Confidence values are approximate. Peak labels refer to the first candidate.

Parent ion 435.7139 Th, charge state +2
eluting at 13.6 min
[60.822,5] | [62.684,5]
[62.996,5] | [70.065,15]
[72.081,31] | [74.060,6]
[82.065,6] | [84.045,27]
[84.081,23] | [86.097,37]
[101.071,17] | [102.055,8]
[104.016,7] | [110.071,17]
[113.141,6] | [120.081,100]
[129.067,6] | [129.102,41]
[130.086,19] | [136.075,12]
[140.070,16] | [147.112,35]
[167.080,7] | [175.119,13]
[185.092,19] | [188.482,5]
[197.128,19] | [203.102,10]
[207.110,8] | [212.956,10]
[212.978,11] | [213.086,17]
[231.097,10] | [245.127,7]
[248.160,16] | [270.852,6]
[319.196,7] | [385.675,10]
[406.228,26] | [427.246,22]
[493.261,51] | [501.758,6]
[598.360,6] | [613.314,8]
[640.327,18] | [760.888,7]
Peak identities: F immonium = 120.081; y5 = 493.261; y1-H2O = 129.102; y1 = 147.112; E-H2O immonium = 84.045; y4 = 406.228; K-NH3 immonium = 84.081; y1-NH3 = 130.086; y6 = 640.327; b2-H2O = 213.086; y2 = 248.160; b2 = 231.097; a2 = 203.102; a1 = 102.055; y3 = 319.196; T immonium = 74.060
Proposed peptide: ETFSSATK (firm, 99%)
Mods: none; Elemental formula: C37H59N9O15; Monoisotopic mass: 869.4131 Da; Bond coverage: 6 of 7; Protein: Xyloside xylosyltransferase 1 (XXYLT1, Q1RMU6); Taxon: Bos taurus; Neutral mass: 869.413 Da; Stretches of unproven order: E1-T2

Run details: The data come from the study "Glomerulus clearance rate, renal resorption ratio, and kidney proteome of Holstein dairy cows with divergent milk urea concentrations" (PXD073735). Organism of origin: Bos taurus. Conditions of this sample: strain: German Holstein; material: kidney cortex and medulla; medium: total mixed ration, 15% crude protein. Proteins were proteolysed with trypsin. Measured on Q Exactive HF.